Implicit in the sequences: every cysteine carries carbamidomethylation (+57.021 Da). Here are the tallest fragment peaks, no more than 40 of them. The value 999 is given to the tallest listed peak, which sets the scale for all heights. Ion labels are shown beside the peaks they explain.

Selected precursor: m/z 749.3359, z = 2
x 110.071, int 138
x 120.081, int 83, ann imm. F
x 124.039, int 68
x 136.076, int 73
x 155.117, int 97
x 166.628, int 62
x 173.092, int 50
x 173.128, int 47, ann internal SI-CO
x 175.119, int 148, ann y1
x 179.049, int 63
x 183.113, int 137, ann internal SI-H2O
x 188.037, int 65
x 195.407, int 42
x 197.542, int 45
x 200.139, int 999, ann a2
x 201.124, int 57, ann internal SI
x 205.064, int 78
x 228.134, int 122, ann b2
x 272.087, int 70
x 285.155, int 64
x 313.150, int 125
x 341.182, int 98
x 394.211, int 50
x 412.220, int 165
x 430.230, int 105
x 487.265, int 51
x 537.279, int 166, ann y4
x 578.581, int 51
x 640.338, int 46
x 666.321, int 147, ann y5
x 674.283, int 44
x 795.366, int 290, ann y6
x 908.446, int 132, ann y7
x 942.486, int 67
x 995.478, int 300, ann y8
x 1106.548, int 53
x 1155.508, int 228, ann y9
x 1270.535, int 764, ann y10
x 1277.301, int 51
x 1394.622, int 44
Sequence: NIN[Deamidated]CSIEESFQR
Conf.: high, 99%
Modifications: deamidation on N3 | Formula: C61H96N18O24S | Precursor mass error: +0.5 ppm | Source protein: Hydroxymethylglutaryl-CoA lyase, mitochondrial (HMGCL, P35914) | Position in protein: 138-149 | Measured neutral mass: 1496.657 Da | Residues the ladder does not order: N1-I2, S9-Q11

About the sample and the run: The material is from Homo sapiens. Recorded for this sample: clinical group: histologically normal; time: adult; material: liver; extract: basic reversed-phase peptide fractionation; method: basic reversed-phase fractionation, LTQ Orbitrap Velos; fraction: 25. Digested with trypsin. The fragmentation method was HCD.